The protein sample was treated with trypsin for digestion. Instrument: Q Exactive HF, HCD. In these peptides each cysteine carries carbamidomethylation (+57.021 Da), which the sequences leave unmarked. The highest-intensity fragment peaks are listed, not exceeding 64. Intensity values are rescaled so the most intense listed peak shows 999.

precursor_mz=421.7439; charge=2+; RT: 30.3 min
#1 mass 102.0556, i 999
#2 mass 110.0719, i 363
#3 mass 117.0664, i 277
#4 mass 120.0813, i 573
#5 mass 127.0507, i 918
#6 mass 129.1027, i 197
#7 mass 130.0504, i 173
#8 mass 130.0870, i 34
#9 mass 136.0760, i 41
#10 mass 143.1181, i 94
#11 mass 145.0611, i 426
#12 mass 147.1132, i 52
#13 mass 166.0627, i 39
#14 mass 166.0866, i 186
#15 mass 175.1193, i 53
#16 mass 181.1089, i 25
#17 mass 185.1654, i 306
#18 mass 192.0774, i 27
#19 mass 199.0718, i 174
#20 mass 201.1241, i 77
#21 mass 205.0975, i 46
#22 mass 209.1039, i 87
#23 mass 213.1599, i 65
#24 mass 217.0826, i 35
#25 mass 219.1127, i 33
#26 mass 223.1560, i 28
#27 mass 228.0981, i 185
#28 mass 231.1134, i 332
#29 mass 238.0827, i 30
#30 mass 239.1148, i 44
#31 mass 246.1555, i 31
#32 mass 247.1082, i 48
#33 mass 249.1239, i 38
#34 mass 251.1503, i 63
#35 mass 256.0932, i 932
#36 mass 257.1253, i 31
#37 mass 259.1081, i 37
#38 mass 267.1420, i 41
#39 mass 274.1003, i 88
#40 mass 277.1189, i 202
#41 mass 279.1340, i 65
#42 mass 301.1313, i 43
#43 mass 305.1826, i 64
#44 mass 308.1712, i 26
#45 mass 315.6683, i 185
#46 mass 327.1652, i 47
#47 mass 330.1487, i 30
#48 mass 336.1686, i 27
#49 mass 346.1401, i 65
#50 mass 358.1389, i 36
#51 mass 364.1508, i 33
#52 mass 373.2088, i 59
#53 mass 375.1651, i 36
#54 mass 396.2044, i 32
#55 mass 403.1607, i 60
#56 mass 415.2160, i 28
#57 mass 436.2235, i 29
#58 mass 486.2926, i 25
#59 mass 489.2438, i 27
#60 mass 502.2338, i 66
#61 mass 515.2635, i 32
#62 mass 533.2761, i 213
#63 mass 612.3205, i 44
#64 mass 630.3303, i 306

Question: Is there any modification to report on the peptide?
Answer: None.

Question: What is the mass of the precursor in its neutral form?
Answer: The calculation (m/z − 1.00728) × 2 returns 841.473 Da.

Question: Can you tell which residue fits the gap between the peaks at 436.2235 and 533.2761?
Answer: The gap comes to 97.0526. The residue that fits is proline (P), residue mass 97.0528.

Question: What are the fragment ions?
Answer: 147.11 y1, 305.18 y3, 436.22 y4, 533.28 y5, 267.14 y5++, 630.33 y6, 315.67 y6++, 213.16 b2, 129.10 y1-H2O, 130.09 y1-NH3, 515.26 y5-H2O, 612.32 y6-H2O, 185.17 a2

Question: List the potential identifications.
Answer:
#1 IVPPMTGK	secure, 99%

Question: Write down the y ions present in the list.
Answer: y1, y3, y4, y5 and y6.